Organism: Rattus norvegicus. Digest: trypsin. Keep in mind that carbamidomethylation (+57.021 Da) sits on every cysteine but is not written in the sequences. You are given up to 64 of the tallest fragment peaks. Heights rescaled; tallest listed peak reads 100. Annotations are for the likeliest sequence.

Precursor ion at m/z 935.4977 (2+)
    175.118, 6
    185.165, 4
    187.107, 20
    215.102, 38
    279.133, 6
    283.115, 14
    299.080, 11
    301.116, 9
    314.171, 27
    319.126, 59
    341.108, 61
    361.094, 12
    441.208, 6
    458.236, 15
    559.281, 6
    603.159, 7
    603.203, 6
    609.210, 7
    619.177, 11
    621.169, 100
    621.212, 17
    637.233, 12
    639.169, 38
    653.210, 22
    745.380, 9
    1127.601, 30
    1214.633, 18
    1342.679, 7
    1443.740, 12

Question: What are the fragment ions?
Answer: 175.12: y1+ +R, 458.24: y4+ +PGE, 559.28: y5+ +T, 745.38: y7+ +SV, 1127.60: y11+, 1214.63: y12+ +S, 1443.74: y14+ +TQ, 215.10: b2+ +DV, 314.17: b3+ +V, 441.21: y4-NH3+, 187.11: a2+

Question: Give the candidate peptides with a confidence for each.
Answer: DVVLTQSPATLSVTPGER (99%)

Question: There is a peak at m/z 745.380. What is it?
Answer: m/z 745.380 is labelled y7+, which refers to the last 7 residues (SVTPGER), charge 1+.

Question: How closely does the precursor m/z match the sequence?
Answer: Calculated m/z 935.4995 implies an error of -1.9 ppm.

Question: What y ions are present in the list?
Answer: y1, y4, y5, y7, y11, y12 and y14.

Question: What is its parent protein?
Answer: Ig-like domain-containing protein (ENSRNOG00000064789, A0A8I6AHF2), residues 11 to 28.